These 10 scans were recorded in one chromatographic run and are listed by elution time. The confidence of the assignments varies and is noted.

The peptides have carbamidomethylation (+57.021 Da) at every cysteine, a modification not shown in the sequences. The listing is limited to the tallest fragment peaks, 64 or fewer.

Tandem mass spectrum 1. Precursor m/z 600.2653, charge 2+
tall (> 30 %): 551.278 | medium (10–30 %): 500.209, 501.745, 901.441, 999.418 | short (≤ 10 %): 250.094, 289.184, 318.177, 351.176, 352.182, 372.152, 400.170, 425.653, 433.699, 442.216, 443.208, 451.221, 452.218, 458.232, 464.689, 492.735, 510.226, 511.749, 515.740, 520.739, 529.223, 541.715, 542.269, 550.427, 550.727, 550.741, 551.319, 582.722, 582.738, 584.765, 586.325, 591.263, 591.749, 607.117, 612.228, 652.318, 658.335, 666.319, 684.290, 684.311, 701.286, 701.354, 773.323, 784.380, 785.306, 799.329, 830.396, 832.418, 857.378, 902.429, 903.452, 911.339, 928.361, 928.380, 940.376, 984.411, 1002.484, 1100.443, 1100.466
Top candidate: VTAEDKGT(+79.97)GNK
Match confidence: 99%
Next best: nothing close
Backbone bonds with an ion: 7 of 10
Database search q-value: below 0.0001
Explained peaks:
y_3 +GNK: 318.177
y_6 +KGT(+79.97): 684.311
y_7 +D: 799.329
y_7(2+): 400.170
y_8 +E: 928.380
y_8(2+): 464.689
y_9 +A: 999.418
y_9(2+): 500.209
y_10 +T: 1100.466
y_10(2+): 550.741
b_7: 701.354
b_7(2+): 351.176
y_5-98: 458.232
y_6-98: 586.325
y_8-98: 830.396
y_8-17: 911.339
y_9-98: 901.441
y_9-98(2+): 451.221
y_10-98: 1002.484
y_10-98(2+): 501.745
b_8-98: 784.380
precursor-98(2+): 551.278
precursor-18(2+): 591.263
precursor-17(2+): 591.749

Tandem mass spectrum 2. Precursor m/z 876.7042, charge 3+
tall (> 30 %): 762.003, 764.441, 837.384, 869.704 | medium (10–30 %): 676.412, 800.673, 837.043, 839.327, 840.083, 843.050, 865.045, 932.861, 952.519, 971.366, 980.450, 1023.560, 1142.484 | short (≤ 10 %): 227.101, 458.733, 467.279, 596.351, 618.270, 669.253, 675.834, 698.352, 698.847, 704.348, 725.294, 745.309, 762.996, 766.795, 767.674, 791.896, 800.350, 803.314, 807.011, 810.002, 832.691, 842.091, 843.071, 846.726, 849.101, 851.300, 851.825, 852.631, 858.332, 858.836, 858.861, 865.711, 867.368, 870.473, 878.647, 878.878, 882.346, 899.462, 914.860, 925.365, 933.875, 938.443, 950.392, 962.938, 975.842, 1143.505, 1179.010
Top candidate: NHDSSQPTT(+79.97)PSQSSAASTPAPNLPR
Match confidence: 40%
Next best: NHDSSQPTTPSQS(+79.97)SAASTPAPNLPR, 20%; NHDSSQPTTPSQSS(+79.97)AASTPAPNLPR, 15%; NHDSSQPTTPS(+79.97)QSSAASTPAPNLPR, 10%
Localization is not certain.
Explained peaks (first sequence):
y_5: 596.351
y_7 +PA: 764.441
y_9 +ST: 952.519
y_10 +A: 1023.560
y_19(2+): 980.450
b_6: 669.253
b_8 +PT: 867.368
b_15(2+): 803.314
b_17(2+) +AS: 882.346
b_18(2+) +T: 932.861
b_23(2+): 1179.010
b_9-98: 950.392

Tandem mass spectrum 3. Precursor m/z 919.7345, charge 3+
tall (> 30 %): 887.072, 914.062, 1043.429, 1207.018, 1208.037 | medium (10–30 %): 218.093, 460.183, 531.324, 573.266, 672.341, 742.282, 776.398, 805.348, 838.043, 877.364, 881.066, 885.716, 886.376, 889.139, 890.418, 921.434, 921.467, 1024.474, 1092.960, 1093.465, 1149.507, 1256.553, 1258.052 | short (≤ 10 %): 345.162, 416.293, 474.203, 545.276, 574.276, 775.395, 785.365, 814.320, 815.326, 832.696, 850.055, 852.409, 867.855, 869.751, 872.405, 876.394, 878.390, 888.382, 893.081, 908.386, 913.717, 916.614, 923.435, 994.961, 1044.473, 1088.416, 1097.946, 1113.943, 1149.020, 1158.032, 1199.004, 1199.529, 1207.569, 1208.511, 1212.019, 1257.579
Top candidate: NMVDLVNTHHLHSSS(+79.97)DDEDDRLK
Match confidence: 35%
Next best: NMVDLVNTHHLHS(+79.97)SSDDEDDRLK, 35%; NMVDLVNTHHLHSS(+79.97)SDDEDDRLK, 30%
Localization is not certain.
Explained peaks (first sequence):
y_3 +RLK: 416.293
y_4 +D: 531.324
y_6 +ED: 775.395
y_7 +D: 890.418
y_12(2+): 742.282
y_17(2+): 1043.429
y_18(2+) +V: 1092.960
y_19(2+) +L: 1149.507
y_20(2+) +D: 1207.018
y_21(2+) +V: 1256.553
y_21(3+): 838.043
b_3 +NMV: 345.162
b_4 +D: 460.183
b_5 +L: 573.266
b_6 +V: 672.341
b_9 +NTH: 1024.474
b_19(2+): 1113.943
y_7-18: 872.405
y_20-98(2+): 1158.032
y_21-98(2+): 1207.569
a_2: 218.093
a_5: 545.276
precursor-98(3+): 887.072
precursor-18(3+): 913.717
precursor-17(3+): 914.062
y_18(2+)+i: 1093.465

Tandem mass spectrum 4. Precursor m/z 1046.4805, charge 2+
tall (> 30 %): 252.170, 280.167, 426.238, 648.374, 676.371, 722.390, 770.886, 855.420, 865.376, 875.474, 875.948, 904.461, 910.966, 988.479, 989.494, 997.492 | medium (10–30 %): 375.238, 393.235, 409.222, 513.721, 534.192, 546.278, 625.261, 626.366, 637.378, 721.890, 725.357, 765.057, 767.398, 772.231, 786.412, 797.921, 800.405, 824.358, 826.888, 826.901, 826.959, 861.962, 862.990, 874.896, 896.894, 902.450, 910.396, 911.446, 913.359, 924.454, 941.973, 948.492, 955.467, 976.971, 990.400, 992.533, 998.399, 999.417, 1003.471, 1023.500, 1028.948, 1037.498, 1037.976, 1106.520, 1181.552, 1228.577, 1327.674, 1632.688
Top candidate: S(+79.97)SSPLPTVQLHPQS(+79.97)PTAGK
Match confidence: 55%
Next best: S(+79.97)SSPLPTVQLHPQSPT(+79.97)AGK, 25%; SSS(+79.97)PLPTVQLHPQS(+79.97)PTAGK, 5%
Localization is not certain.
Explained peaks (first sequence):
y_8: 865.376
y_14(2+): 770.886
y_16(2+) +PL: 875.948
y_8-98: 767.398
y_9-98: 904.461
y_14-98(2+): 721.890
y_16-98(2+): 826.959
y_17-17(2+): 910.966
b_5-18: 534.192
b_10-98: 992.533
b_18-98(2+): 924.454
precursor-98(2+): 997.492
precursor-17(2+): 1037.976
internal-PTVQ: 426.238

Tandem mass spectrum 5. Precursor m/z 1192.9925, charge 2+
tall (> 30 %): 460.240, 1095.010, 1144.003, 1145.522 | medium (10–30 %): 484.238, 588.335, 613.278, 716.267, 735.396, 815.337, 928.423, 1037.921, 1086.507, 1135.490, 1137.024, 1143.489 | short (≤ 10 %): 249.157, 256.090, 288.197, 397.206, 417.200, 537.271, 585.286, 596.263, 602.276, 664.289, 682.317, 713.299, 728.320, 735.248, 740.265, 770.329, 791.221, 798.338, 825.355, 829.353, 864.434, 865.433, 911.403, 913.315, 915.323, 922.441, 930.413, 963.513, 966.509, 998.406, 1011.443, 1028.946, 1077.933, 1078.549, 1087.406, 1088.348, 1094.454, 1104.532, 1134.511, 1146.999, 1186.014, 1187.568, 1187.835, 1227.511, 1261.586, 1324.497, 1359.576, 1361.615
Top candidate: VISDS(+79.97)ESDIGGS(+79.97)DVEFKPDTK
Match confidence: 40%
Next best: VISDSES(+79.97)DIGGS(+79.97)DVEFKPDTK, 30%; VIS(+79.97)DSESDIGGS(+79.97)DVEFKPDTK, 25%
Localization is not certain.
Explained peaks (first sequence):
y_4: 460.240
y_5 +K: 588.335
y_6 +F: 735.396
y_7 +E: 864.434
y_8 +V: 963.513
y_9 +D: 1078.549
y_12 +GGS(+79.97): 1359.576
b_8: 913.315
y_10-18: 1227.511
y_12-98: 1261.586
y_13-17(2+): 728.320
y_15-17(2+): 829.353
y_19-98(2+): 1037.921
y_20-98(2+): 1094.454
b_4-18: 397.206
b_5-98: 484.238
b_6-98: 613.278
b_8-98: 815.337
b_9-98: 928.423
b_13-98: 1324.497
precursor-98(2+): 1144.003

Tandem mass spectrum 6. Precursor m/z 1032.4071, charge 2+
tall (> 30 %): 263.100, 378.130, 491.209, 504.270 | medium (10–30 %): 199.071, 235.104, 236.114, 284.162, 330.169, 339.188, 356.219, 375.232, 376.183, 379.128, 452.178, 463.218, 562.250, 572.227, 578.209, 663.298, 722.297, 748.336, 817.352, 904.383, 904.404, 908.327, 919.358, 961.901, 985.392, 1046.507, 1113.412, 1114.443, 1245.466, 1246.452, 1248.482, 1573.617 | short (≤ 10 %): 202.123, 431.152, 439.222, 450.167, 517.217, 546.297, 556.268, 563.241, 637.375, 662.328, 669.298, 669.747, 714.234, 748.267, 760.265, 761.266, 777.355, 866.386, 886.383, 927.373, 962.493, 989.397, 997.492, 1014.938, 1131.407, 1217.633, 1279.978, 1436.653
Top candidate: DFDIAEQNESS(+79.97)DEESLR
Match confidence: 85%
Next best: DFDIAEQNES(+79.97)SDEESLR, 10%
Localization is not certain.
Backbone bonds with an ion: 9 of 16
Explained peaks (first sequence):
y_3 +SLR: 375.232
y_4 +E: 504.270
y_6 +DE: 748.336
y_9 +ESS(+79.97): 1131.407
y_10 +N: 1245.466
y_13 +AEQ: 1573.617
b_2 +DF: 263.100
b_3 +D: 378.130
b_4 +I: 491.209
b_5 +A: 562.250
y_7-98: 817.352
y_8-98: 904.404
y_9-18: 1113.412
y_9-98(2+): 517.217
a_2: 235.104
a_4: 463.218
internal-FDI: 376.183

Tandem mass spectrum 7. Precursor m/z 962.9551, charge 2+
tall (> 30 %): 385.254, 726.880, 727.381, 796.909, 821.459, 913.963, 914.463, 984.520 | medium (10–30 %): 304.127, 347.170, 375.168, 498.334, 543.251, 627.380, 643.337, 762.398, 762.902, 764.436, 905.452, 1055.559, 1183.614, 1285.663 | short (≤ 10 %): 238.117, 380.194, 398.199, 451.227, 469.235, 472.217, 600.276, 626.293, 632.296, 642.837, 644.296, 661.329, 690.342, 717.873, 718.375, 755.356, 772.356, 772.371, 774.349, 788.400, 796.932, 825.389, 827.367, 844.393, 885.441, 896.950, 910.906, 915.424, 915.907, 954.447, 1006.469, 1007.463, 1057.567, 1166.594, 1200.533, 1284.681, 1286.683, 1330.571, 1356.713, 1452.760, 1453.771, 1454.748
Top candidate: SFS(+79.97)APATQAYGHEIPLR
Match confidence: 90%
Next best: S(+79.97)FSAPATQAYGHEIPLR, 5%
Localization is not certain.
Backbone bonds with an ion: 11 of 16
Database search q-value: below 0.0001
Explained peaks (first sequence):
y_3 +PLR: 385.254
y_4 +I: 498.334
y_5 +E: 627.380
y_6 +H: 764.436
y_7 +G: 821.459
y_8 +Y: 984.520
y_9 +A: 1055.559
y_10 +Q: 1183.614
y_11(2+) +T: 642.837
y_13 +PA: 1452.760
y_13(2+): 726.880
y_14(2+) +A: 762.398
y_10-17: 1166.594
y_13-18(2+): 717.873
y_15-98(2+): 796.909
b_3-98: 304.127
b_4-98: 375.168
b_5-98: 472.217
b_6-98: 543.251
b_7-98: 644.296
b_8-98: 772.356
b_12-98: 1200.533
precursor-98(2+): 913.963
internal-HEI: 380.194
internal-PATQ: 398.199
internal-PATQA: 469.235
y_11(2+)+i: 643.337
y_13-18(2+)+i: 718.375
y_13(2+)+i: 727.381
y_14(2+)+i: 762.902
precursor-98(2+)+i: 914.463
y_13+i: 1453.771

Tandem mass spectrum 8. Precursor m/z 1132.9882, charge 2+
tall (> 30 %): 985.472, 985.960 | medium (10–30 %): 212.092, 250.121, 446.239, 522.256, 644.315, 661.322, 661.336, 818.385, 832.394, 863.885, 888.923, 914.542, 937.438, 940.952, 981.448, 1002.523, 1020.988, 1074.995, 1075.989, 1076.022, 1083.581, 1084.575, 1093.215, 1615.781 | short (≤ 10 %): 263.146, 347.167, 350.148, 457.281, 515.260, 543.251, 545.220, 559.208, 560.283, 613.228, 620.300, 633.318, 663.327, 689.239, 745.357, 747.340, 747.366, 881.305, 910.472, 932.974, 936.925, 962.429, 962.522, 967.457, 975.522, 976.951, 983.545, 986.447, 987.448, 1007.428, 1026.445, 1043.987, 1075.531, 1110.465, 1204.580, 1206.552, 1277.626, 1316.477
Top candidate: QS(+79.97)PPPATGNMSDALANAVCQR
Match confidence: 95%
Next best: nothing close
Backbone bonds with an ion: 5 of 20
Explained peaks:
y_5: 633.318
y_6 +N: 747.366
y_9 +ALA: 1002.523
y_11 +SD: 1204.580
y_19(2+): 985.472
y_19-17(2+): 976.951
b_6-98: 560.283
b_7-98: 661.336
b_9-98: 832.394

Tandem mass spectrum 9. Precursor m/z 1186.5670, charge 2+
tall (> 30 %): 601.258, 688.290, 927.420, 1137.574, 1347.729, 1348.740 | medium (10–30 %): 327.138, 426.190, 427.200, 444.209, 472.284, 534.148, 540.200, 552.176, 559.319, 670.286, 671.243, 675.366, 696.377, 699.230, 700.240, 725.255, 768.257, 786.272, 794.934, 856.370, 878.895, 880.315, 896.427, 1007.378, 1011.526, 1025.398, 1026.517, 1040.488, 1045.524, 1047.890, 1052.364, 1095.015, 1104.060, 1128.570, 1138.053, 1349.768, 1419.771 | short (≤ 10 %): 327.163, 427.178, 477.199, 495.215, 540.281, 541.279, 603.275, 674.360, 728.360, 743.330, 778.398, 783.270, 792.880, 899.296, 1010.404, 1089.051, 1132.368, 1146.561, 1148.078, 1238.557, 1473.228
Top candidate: S(+79.97)PSAEFSPAAPPGISSIHSPSLR
Match confidence: 40%
Next best: SPS(+79.97)AEFSPAAPPGISSIHSPSLR, 35%; SPSAEFS(+79.97)PAAPPGISSIHSPSLR, 15%
Localization is not certain.
Explained peaks (first sequence):
y_4: 472.284
y_5 +S: 559.319
y_6 +H: 696.377
y_13: 1347.729
y_13(2+): 674.360
b_5: 552.176
b_6 +F: 699.230
b_7 +S: 786.272
b_10 +PAA: 1025.398
y_21-18(2+): 1045.524
b_6-98: 601.258
b_7-98: 688.290
b_7-18: 768.257
b_9-98: 856.370
b_10-98: 927.420
b_10-18: 1007.378
a_6: 671.243
precursor-98(2+): 1137.574
internal-SPAA: 327.163
y_13+i: 1348.740

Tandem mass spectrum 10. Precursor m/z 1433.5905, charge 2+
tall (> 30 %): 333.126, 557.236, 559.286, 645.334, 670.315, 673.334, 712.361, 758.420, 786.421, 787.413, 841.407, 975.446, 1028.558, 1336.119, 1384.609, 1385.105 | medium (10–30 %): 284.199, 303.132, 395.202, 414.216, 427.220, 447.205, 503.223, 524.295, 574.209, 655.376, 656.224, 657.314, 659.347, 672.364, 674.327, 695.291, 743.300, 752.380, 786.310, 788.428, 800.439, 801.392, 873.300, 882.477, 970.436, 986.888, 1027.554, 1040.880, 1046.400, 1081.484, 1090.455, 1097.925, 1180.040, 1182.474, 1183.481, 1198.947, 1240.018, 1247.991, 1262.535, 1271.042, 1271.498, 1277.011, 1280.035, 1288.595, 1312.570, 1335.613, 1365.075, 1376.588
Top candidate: VQSGMGLILQGY(+79.97)ESGS(+79.97)EEEGEIHEK
Match confidence: 45%
Next best: VQSGMGLILQGYES(+79.97)GS(+79.97)EEEGEIHEK, 30%; VQSGMGLILQGY(+79.97)ES(+79.97)GSEEEGEIHEK, 15%
Localization is not certain.
Explained peaks (first sequence):
y_6: 712.361
y_7 +E: 841.407
y_8 +E: 970.436
y_17(2+): 1040.880
y_20(2+) +GLI: 1182.474
y_21(2+) +M: 1247.991
b_5: 503.223
b_7 +GL: 673.334
b_8 +I: 786.421
b_10 +LQ: 1027.554
y_3-18: 395.202
y_9-18: 1081.484
y_12-98: 1312.570
y_23-98(2+): 1271.042
b_9-17: 882.477
a_7: 645.334
a_8: 758.420
precursor-98(2+): 1384.609
precursor-98(2+)+i: 1385.105

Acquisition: The sample under study is from Homo sapiens. Proteogenomic study of adenocarcinoma of the esophagogastric junction (AEG), profiling the proteome and phosphoproteome of tumor tissues and paired normal adjacent tissues from 103 untreated patients. Tumor versus normal differences and proteomic subtypes of tumors were examined. Digestion: trypsin. Mass spectrometer: autoflex.